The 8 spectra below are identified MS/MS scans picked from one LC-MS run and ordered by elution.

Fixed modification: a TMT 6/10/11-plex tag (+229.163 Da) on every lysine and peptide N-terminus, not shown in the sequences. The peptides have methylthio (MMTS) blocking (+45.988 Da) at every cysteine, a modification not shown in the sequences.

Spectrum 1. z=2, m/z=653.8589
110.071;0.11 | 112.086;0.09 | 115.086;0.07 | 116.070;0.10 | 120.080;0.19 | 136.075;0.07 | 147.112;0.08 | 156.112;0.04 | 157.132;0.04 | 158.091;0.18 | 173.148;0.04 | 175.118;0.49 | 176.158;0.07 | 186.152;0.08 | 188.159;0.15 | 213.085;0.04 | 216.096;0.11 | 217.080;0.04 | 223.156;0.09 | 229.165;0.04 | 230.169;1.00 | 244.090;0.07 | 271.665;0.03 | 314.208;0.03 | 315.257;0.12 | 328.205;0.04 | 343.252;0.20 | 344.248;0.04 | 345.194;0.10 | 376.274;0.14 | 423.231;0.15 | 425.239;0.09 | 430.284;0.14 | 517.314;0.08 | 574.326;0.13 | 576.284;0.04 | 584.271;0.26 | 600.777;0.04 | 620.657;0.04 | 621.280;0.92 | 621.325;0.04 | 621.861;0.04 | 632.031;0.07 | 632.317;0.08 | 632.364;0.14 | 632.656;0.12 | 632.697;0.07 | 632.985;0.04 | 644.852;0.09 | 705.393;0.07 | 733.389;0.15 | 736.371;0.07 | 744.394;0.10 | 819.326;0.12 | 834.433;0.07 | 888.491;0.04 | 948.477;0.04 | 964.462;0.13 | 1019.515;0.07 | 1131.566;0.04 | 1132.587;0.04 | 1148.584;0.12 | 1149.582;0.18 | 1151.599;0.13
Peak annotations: {"y1": 175.118, "y5": 574.326, "y9": 964.462, "b1": 343.252, "b2": 430.284, "b3": 517.314, "b5": 733.389, "b6": 834.433, "b7": 948.477, "b8": 1019.515, "b9": 1132.587, "y1-NH3": 158.091, "a1": 315.257, "a5": 705.393, "prec-H2O 2+": 644.852, "immonium R-NH3": 112.086, "tag ion": 230.169}
Plausible peptides:
  LSSSETNALR 99%
Error: -4.5 ppm
Observed mass: 1305.703 Da

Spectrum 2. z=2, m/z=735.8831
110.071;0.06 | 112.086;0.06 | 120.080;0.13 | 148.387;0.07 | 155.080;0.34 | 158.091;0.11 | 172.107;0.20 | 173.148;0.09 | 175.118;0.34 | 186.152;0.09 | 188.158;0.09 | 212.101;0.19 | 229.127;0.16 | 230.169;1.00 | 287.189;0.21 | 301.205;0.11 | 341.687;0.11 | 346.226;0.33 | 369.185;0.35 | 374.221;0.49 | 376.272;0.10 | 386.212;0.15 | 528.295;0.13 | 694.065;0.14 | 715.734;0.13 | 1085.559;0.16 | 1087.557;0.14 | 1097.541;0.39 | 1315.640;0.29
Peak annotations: {"y1": 175.118, "y4": 386.212, "y13": 1097.541, "b1": 287.189, "b2": 374.221, "b4": 528.295, "b11": 1085.559, "y1-NH3": 158.091, "y4-NH3": 369.185, "a2": 346.226, "internal PG": 155.080, "internal PGG": 212.101, "immonium R-NH3": 112.086, "immonium F": 120.080, "tag ion": 230.169}
Plausible peptides:
  GSPGGPGAAGFPGGR 90%
Error: -4.2 ppm
Observed mass: 1469.752 Da

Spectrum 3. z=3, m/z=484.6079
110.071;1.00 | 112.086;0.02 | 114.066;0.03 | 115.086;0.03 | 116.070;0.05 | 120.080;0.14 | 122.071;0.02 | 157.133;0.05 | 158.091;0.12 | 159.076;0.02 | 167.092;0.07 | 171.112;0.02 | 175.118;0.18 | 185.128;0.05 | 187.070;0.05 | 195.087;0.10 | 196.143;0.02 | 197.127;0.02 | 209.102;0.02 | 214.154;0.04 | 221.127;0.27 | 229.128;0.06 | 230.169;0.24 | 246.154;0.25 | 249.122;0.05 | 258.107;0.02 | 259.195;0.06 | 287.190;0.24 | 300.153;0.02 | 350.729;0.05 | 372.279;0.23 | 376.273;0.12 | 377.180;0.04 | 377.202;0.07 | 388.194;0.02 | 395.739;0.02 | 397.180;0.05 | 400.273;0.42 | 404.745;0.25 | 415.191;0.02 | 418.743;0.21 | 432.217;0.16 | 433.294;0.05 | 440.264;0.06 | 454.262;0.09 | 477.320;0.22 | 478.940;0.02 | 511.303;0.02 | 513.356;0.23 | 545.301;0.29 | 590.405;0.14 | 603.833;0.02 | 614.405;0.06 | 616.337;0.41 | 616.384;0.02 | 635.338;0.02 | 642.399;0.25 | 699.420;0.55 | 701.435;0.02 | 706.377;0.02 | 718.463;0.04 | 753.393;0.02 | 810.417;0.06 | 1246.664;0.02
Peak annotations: {"y1": 175.118, "y2": 246.154, "y4": 432.217, "y5": 545.301, "y6": 616.337, "y7": 753.393, "y7 2+": 377.202, "y8": 810.417, "b1": 287.190, "b2": 400.273, "b3": 513.356, "b4": 642.399, "b5": 699.420, "b6 2+": 418.743, "b7 2+": 454.262, "b10 2+": 603.833, "y1-NH3": 158.091, "y2-NH3": 229.128, "y4-NH3": 415.191, "a1": 259.195, "a2": 372.279, "a4": 614.405, "internal AL-CO": 157.133, "internal EG-CO": 159.076, "internal GH-CO": 167.092, "internal LG": 171.112, "internal AL": 185.128, "internal EG": 187.070, "internal GH": 195.087, "internal HA": 209.102, "internal GEA": 258.107, "internal LEG": 300.153, "immonium H": 110.071, "immonium R-NH3": 112.086, "tag ion": 230.169}
Plausible peptides:
  GLLEGHALGEAR 99%
Error: -5.3 ppm
Observed mass: 1450.802 Da

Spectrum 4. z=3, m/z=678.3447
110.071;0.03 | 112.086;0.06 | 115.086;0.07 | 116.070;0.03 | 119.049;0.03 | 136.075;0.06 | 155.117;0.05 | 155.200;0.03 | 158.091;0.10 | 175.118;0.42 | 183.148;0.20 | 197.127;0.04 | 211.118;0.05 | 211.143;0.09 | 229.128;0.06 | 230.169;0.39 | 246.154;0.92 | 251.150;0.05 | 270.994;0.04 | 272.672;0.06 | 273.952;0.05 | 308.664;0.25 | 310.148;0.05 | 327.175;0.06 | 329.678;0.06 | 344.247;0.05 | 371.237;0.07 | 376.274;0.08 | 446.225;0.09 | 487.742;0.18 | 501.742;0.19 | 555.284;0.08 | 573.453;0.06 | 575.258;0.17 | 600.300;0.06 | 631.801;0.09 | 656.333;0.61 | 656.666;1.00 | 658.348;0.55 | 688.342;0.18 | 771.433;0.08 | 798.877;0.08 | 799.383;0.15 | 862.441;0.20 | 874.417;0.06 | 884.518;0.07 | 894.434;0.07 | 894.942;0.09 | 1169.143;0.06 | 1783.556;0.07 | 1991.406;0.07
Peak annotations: {"y1": 175.118, "y2": 246.154, "y6": 658.348, "y6 2+": 329.678, "y7": 771.433, "y8": 884.518, "b2 2+": 251.150, "b3 2+": 308.664, "b6": 874.417, "b7 2+": 501.742, "b8 2+": 575.258, "b9 2+": 631.801, "b10 2+": 688.342, "b14 2+": 894.434, "y1-NH3": 158.091, "y2-NH3": 229.128, "y11-NH3 2+": 600.300, "b5-H2O": 799.383, "internal LP-CO": 183.148, "internal LP": 211.143, "immonium R-NH3": 112.086, "tag ion": 230.169, "b14 2+ M+1": 894.942}
Plausible peptides:
  RDDNSGQM(+15.99)LLPLSDAR 99%
Error: -4.3 ppm
Observed mass: 2032.012 Da

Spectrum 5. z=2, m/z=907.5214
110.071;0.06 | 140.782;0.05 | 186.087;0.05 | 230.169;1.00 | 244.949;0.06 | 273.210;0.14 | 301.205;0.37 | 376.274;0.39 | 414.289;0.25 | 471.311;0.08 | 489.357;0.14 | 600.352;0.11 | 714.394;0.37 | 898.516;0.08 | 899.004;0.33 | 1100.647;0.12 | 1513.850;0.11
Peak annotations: {"y1": 376.274, "y9": 1100.647, "b1": 301.205, "b6": 714.394, "b8": 898.516, "a1": 273.210, "prec-NH3 2+": 899.004, "tag ion": 230.169}
Plausible peptides:
  AASGPTLALPSEGGK 90%
Error: -3.8 ppm
Observed mass: 1813.028 Da

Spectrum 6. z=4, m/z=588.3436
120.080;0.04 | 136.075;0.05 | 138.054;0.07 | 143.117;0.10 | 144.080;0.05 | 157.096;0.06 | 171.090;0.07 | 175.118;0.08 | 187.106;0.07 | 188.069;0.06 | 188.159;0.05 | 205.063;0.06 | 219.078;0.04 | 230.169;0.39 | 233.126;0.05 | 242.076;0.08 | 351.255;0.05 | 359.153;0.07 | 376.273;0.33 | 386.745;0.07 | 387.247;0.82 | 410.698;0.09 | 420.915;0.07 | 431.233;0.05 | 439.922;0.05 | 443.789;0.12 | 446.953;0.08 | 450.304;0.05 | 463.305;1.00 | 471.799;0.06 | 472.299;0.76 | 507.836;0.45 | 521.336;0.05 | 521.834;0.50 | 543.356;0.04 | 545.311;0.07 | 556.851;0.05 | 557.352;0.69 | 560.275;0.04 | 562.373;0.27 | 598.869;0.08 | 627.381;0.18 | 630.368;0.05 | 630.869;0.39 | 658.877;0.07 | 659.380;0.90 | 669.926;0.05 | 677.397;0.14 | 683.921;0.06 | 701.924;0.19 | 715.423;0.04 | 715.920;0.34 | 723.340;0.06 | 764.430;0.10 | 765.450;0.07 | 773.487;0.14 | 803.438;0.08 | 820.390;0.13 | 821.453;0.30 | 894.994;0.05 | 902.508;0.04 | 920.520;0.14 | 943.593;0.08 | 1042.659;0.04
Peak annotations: {"y1": 376.273, "y2": 463.305, "y3": 562.373, "y4": 677.397, "y5": 764.430, "y6": 821.453, "y7": 920.520, "b3": 773.487, "b3 2+": 387.247, "b4 2+": 443.789, "b5": 943.593, "b5 2+": 472.299, "b6": 1042.659, "b6 2+": 521.834, "b7 2+": 557.352, "b8 2+": 630.869, "b9 2+": 659.380, "b10 2+": 715.920, "b11 2+": 765.450, "b14 2+": 894.994, "y6-H2O": 803.438, "y7-H2O": 902.508, "internal GV": 157.096, "internal VS": 187.106, "internal M(+15.99)G": 205.063, "internal AM(+15.99)": 219.078, "internal VGSD": 359.153, "tag ion": 230.169}
Plausible peptides:
  KADIGVAM(+15.99)GIVGSDVSK 99%
Error: -4.0 ppm
Observed mass: 2349.345 Da

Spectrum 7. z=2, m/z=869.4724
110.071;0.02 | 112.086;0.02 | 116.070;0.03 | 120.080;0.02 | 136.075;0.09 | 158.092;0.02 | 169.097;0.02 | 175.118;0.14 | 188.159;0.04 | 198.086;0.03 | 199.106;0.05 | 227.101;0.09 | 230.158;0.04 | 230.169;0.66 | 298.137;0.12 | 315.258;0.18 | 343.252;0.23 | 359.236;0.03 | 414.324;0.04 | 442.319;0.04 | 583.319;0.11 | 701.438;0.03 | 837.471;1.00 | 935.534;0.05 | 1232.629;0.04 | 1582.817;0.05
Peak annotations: {"y1": 175.118, "y3": 359.236, "b1": 343.252, "b2": 442.319, "b5": 701.438, "b7": 935.534, "y1-NH3": 158.092, "a1": 315.258, "a2": 414.324, "prec-CH4SO 2+": 837.471, "internal APE": 298.137, "immonium R-NH3": 112.086, "immonium Y": 136.075, "tag ion": 230.169}
Plausible peptides:
  IVGTTAYM(+15.99)APEALR 90%
Error: -1.8 ppm
Observed mass: 1736.930 Da

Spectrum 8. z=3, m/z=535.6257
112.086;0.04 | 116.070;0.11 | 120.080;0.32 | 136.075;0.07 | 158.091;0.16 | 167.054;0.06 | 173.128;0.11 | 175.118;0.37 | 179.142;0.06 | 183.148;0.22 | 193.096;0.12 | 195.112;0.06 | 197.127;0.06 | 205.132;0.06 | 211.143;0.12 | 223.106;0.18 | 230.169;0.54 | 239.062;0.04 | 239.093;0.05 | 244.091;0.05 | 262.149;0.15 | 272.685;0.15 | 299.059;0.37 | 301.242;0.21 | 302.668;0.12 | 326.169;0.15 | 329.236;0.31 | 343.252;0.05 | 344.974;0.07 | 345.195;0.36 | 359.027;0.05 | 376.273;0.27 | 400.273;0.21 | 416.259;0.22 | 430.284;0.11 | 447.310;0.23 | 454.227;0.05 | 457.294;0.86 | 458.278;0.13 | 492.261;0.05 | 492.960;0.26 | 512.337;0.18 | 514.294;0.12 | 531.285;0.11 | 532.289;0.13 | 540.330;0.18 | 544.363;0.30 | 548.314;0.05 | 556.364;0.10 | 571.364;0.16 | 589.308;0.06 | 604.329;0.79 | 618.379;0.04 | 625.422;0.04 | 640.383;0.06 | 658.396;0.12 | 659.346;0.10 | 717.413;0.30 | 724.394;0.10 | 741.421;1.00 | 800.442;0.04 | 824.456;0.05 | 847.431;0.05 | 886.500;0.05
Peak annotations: {"y1": 175.118, "y3": 416.259, "y4": 531.285, "y6": 741.421, "b1": 329.236, "b2": 400.273, "b3": 457.294, "b4": 604.329, "b5": 717.413, "y1-NH3": 158.091, "y6-NH3": 724.394, "y7-CH4SO": 824.456, "b4-CH4SO": 540.330, "a1": 301.242, "prec-CH4SO 3+": 514.294, "internal PL-CO": 183.148, "internal PL": 211.143, "internal DQ": 244.091, "internal PLD": 326.169, "internal PLDQ": 454.227, "immonium R-NH3": 112.086, "tag ion": 230.169}
Plausible peptides:
  VAGM(+15.99)LM(+15.99)PLDQLR 99%
Error: -4.7 ppm
Observed mass: 1603.855 Da

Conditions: Organisms in this study: Mus musculus and Rattus norvegicus. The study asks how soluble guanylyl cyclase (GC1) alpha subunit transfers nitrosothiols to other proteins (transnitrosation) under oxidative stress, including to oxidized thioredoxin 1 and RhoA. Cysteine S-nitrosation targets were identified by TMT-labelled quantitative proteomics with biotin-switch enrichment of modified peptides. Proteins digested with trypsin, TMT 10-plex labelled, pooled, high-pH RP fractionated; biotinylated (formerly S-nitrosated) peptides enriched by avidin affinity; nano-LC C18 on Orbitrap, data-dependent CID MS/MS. Digested with trypsin. Run on Q Exactive HF.